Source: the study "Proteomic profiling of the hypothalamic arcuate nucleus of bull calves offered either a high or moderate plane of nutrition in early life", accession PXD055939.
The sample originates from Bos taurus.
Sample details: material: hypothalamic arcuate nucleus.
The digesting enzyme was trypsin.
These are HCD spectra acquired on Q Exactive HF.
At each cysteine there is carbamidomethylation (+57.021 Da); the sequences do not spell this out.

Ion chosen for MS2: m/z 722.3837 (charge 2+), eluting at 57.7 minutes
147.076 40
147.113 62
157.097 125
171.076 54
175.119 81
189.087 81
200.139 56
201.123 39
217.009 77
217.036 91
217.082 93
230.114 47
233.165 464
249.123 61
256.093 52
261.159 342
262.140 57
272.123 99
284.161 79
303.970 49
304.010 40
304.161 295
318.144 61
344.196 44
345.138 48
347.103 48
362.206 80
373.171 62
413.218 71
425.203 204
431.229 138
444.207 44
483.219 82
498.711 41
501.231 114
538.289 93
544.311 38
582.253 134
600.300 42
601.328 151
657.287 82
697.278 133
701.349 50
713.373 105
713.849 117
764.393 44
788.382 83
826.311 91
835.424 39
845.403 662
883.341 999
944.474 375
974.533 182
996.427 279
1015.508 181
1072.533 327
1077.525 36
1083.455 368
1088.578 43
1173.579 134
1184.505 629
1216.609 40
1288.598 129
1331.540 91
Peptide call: QVQNPLYPVTER 0.75; other 0.25
Interpreted peaks:
175.119	y1 +R
304.161	y2 +E
601.328	y5 +PVT
764.393	y6 +Y
974.533	y8 +PL
1088.578	y9 +N
600.300	y10-NH3^2+
200.139	a2
713.373	parent-H2O^2+